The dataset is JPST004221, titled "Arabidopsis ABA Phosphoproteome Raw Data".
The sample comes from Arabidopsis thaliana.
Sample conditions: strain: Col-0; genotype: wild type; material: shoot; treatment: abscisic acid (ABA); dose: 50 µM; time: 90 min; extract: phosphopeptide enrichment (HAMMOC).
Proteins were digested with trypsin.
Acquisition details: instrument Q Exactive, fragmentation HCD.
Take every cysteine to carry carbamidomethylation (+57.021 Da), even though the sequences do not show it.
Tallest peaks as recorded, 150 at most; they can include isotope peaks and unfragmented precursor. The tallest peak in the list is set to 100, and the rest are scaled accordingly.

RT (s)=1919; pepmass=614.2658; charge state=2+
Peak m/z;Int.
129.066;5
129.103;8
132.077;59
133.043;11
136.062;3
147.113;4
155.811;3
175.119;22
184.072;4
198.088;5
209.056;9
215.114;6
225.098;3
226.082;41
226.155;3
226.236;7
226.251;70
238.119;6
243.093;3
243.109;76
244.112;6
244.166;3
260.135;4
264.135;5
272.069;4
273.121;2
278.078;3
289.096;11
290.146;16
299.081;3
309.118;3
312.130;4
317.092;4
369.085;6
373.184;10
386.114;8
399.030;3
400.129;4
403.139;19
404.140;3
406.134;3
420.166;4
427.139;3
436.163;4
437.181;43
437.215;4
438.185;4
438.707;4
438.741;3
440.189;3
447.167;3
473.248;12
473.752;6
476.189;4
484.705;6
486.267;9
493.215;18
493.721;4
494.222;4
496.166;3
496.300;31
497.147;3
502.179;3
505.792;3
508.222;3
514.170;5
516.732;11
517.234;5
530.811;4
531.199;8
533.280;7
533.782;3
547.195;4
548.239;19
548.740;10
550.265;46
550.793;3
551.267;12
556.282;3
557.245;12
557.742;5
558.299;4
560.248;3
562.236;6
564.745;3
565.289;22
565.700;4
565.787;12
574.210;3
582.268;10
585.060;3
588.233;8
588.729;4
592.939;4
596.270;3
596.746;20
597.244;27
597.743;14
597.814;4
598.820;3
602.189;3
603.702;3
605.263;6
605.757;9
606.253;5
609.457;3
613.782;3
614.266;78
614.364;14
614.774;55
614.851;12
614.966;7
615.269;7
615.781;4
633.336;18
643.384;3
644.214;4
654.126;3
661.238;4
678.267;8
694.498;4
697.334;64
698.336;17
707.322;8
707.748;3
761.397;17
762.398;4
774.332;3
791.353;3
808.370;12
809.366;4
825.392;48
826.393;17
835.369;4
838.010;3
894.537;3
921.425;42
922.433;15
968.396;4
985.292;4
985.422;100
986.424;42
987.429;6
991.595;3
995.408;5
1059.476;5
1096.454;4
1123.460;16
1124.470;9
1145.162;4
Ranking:
- NQCQFIM[Oxidation]DR (very high)
Mods: oxidation on M7; Bonds covered: 8 of 8; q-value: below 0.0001; Precursor neutral mass: 1226.517 Da; Residues the ladder does not order: none
Marked peaks:
  175.119 y1
  290.146 y2
  437.181 y3
  550.265 y4
  697.334 y5
  825.392 y6
  985.422 y7
  493.215 y7^2+
  557.245 y8^2+
  243.109 b2
  403.139 b3
  531.199 b4
  678.267 b5
  791.353 b6
  273.121 y2-NH3
  373.184 y3-CH4SO
  486.267 y4-CH4SO
  633.336 y5-CH4SO
  761.397 y6-CH4SO
  808.370 y6-NH3
  921.425 y7-CH4SO
  968.396 y7-NH3
  484.705 y7-NH3^2+
  1096.454 y8-NH3
  548.239 y8-H2O^2+
  225.098 b2-H2O
  226.082 b2-NH3
  386.114 b3-NH3
  514.170 b4-NH3
  661.238 b5-NH3
  774.332 b6-NH3
  215.114 a2
  582.268 precursor-CH4SO^2+
  605.263 precursor-H2O^2+
  605.757 precursor-NH3^2+
  614.266 precursor^2+
  289.096 internal-QC
  436.163 internal-CQF
  133.043 imm(C(cam))
  244.112 b2 M+1
  404.140 b3 M+1
  438.185 y3 M+1
  493.721 y7^2+ M+1
  494.222 y7^2+ M+2
  548.740 y8-H2O^2+ M+1
  551.267 y4 M+1
  557.742 y8^2+ M+1
  606.253 precursor-NH3^2+ M+1
  614.774 precursor^2+ M+1
  698.336 y5 M+1
  762.398 y6-CH4SO M+1
  809.366 y6-NH3 M+1
  826.393 y6 M+1
  922.433 y7-CH4SO M+1
  986.424 y7 M+1
  987.429 y7 M+2